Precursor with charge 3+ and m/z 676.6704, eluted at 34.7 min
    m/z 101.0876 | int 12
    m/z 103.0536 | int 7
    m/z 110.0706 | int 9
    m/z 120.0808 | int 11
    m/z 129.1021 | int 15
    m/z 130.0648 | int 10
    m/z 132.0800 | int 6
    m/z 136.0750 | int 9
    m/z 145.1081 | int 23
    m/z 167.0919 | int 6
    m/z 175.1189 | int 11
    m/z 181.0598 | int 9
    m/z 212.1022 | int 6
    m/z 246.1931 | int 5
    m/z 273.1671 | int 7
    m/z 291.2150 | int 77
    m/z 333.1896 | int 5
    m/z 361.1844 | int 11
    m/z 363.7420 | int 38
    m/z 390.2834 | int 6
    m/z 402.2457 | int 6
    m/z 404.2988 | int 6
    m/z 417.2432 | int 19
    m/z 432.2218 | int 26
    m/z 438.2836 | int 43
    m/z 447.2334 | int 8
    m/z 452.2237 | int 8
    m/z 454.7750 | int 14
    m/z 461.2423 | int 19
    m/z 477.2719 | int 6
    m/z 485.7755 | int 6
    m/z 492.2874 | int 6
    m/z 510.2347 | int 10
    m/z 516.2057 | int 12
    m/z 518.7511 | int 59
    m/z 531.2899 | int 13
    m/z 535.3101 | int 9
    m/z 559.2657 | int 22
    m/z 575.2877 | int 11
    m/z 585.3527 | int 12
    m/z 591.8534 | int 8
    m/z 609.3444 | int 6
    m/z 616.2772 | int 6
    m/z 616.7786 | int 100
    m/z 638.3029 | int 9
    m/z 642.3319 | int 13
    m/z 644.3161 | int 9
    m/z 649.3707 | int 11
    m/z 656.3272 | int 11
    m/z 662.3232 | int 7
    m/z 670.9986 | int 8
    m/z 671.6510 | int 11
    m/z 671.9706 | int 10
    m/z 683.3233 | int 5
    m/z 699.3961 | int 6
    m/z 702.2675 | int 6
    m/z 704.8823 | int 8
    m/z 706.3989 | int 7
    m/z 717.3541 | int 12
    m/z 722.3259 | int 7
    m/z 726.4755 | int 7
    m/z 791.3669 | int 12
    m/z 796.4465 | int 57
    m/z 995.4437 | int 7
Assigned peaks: 291.2150 (y1+) | 438.2836 (y2+) | 585.3527 (y3+) | 699.3961 (y4+) | 796.4465 (y5+) | 656.3272 (y9++) | 361.1844 (b2+) | 432.2218 (b3+) | 531.2899 (b4+) | 717.3541 (b6+) | 559.2657 (b9++) | 616.7786 (b10++) | 722.3259 (b12++) | 447.2334 (y6-H2O++) | 333.1896 (a2+) | 670.9986 (prec-NH3+++) | 212.1022 (internal-PN) | 516.2057 (internal-DRED) | 120.0808 (F immonium) | 145.1081 (tag ion)
Peptide call: (+144.10)-SEAVADREDDPNFFK(+144.10)
Probability correct: 99%
Elemental formula: C83[13C]6H134N22[15N]2O30
Monoisotopic mass: 2026.9840 Da
Error: +2.7 ppm
Share of listed intensity explained: 50%
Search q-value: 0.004
Protein: Glutamate dehydrogenase 1, mitochondrial (GLUD1, P00367)
Position in protein: 54-68
Specificity: one end was not made by the enzyme

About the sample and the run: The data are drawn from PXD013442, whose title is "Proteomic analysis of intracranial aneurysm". organism=Homo sapiens. Conditions of this sample: material: brain vessel tissue; groups in itraq mix: control and three intracranial aneurysm subgroups (pooled). Digestion of the proteins employed trypsin. Setup: LTQ Orbitrap, HCD.